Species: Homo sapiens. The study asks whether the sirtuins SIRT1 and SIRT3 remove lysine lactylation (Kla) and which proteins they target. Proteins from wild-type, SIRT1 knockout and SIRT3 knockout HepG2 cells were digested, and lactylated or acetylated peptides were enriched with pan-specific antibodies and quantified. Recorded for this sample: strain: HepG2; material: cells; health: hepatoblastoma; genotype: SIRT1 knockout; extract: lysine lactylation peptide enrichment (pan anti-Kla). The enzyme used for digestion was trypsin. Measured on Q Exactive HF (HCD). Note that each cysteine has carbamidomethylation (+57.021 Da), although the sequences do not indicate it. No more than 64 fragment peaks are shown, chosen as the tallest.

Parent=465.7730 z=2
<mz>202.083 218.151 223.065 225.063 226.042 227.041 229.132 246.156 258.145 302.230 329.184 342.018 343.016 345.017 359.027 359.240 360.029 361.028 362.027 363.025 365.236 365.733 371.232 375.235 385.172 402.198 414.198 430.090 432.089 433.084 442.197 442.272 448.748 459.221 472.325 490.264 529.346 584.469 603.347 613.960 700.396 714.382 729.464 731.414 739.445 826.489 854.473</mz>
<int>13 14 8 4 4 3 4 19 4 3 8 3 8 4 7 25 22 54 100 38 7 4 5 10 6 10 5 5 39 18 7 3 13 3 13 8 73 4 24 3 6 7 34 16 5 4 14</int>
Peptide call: SNK(lac)GLLAR
Conf.: very likely, 90%
Runners-up: -
PTMs: lactylation on K3 | Molecular formula: C39H71N13O13 | Share of listed intensity explained: 32% | Bond coverage: 5 of 7 | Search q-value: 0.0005 | Source protein: Activator of basal transcription 1 (ABT1, Q9ULW3) | Protein positions: 245-252 | Species: Homo sapiens | Measured neutral mass: 929.531 Da
Marked peaks: y2 +AR 246.156; y3 +L 359.240; y4 +L 472.325; y5 +G 529.346; y6 +K(lac) 729.464; y6^2 365.236; b2 +SN 202.083; b3 +K(lac) 402.198; b4 +G 459.221; y2-NH3 229.132; b3-NH3 385.172; b4-NH3 442.197; int. K(lac)GL 371.232